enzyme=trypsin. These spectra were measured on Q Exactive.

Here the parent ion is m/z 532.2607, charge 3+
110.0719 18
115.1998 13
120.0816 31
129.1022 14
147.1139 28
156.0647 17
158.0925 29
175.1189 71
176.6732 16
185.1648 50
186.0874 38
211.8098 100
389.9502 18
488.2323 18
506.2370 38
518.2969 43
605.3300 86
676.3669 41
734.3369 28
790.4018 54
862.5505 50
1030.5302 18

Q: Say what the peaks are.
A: {"y1+": 175.1189, "y4+": 518.2969, "y5+": 605.3300, "y6+": 676.3669, "y7+": 790.4018, "b4+": 506.2370, "b6+": 734.3369, "y1-NH3+": 158.0925, "b4-H2O+": 488.2323, "internal AN": 186.0874}

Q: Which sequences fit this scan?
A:
  M(ox)RTTPMANASTIER: 98%

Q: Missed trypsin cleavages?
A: missed=1; after R2.

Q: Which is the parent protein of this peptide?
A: Large ribosomal subunit protein uL13 (rplM, P70974), residues 1 to 14.